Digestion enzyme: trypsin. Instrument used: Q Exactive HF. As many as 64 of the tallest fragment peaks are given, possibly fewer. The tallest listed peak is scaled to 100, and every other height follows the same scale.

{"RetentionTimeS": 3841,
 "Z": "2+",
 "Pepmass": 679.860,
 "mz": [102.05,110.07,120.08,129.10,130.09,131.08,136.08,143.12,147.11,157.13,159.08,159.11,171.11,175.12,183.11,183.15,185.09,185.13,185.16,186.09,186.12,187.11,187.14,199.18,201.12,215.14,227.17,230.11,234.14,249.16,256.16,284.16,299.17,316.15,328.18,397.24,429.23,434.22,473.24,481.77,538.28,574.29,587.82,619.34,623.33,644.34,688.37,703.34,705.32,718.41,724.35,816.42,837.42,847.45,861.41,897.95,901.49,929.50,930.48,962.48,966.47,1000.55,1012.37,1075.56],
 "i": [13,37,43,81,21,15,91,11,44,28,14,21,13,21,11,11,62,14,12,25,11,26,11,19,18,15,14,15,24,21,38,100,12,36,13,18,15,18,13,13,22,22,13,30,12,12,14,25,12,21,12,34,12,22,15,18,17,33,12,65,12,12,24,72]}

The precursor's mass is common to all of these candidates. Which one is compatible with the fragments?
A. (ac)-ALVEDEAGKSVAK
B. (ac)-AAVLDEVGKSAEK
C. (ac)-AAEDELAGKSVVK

Candidate B.

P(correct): 99%
Interpreted peaks: {"147.11": "y1", "434.22": "y4", "619.34": "y6", "718.41": "y7", "847.45": "y8", "962.48": "y9", "1075.56": "y10", "538.28": "y10^2", "587.82": "y11^2", "623.33": "y12^2", "185.09": "b2", "284.16": "b3", "397.24": "b4", "129.10": "y1-18", "130.09": "y1-17", "256.16": "a3", "328.18": "int. VLD", "102.05": "Imm-E"}
Further peaks fit a co-eluting peptide: SVEILLETPNSR (2+), giving y1 175.12, b2 187.11, b3 316.15, b4 429.23, y4 473.24, y5 574.29, y6 703.34, y7 816.42, y8 929.50